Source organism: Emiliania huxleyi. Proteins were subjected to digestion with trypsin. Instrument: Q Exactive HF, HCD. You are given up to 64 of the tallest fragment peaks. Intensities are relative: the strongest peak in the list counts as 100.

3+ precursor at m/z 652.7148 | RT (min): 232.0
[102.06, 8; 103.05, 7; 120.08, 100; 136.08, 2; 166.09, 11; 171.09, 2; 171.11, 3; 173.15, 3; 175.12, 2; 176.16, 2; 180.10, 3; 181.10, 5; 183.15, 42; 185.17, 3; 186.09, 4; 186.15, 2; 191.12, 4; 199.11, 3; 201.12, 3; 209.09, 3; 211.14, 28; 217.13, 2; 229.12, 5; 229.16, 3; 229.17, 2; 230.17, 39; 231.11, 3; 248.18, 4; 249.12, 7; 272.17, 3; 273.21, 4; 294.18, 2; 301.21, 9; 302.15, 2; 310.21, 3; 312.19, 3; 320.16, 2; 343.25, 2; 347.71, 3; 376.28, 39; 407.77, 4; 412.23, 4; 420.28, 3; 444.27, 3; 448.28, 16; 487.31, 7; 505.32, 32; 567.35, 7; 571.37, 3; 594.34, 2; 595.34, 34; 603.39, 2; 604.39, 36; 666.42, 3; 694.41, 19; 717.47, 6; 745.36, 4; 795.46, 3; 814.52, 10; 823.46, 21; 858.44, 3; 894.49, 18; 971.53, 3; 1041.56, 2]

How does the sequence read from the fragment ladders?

Neutral precursor mass: 1955.123 Da, from m/z 652.7148 at charge 3+.

Starting from water plus a proton (19.018), the y series reads from the C-terminus:
y1 376.28: +357.26 = K(+229.16)
y2 505.32: +129.04 = E
y3 604.39: +99.07 = V
y4 717.47: +113.08 = L/I
y5 814.52: +97.05 = P
From the last y ion to the intact peptide (MH+): 1141.61 = a gap of unknown composition

b series, reading in from the N-terminus, initial value a proton (1.007):
b1 301.21: +300.20 = A with the terminal +229.16
b2 448.28: +147.07 = F
b3 595.34: +147.06 = F
b4 694.41: +99.07 = V
b5 823.46: +129.05 = E
b6 894.49: +71.03 = A
b7 1041.56: +147.07 = F

From b 1041.56, y 814.52 and the neutral mass: 101.06 = T

The peptide comes out as [+229.1629]-AFFVEAFTPLVEK[+229.1629], calculated mass 1955.117 Da. The steps do not tell L from I, so the letters chosen there are not shown by the ladders.

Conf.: confident
Peaks accounted for: {"imm(E)": 102.06, "imm(F)": 120.08, "internal TP-28": 171.11, "internal TP-18": 181.10, "internal PL-28": 183.15, "internal TP": 199.11, "internal VE-28": 201.12, "internal PL": 211.14, "internal VE": 229.12, "whole tag": 230.17, "internal FT-18": 231.11, "internal FT": 249.12, "a1": 273.21, "y3-17(2+)": 294.18, "b1": 301.21, "internal AFT-18": 302.15, "internal PLV": 310.21, "internal TPL": 312.19, "internal AFT": 320.16, "y1": 376.28, "y5(2+)": 407.77, "a2": 420.28, "b2": 448.28, "y2-18": 487.31, "y2": 505.32, "b3": 595.34, "y3": 604.39, "a4": 666.42, "b4": 694.41, "y4": 717.47, "a5": 795.46, "y5": 814.52, "b5": 823.46, "b6": 894.49, "b7": 1041.56}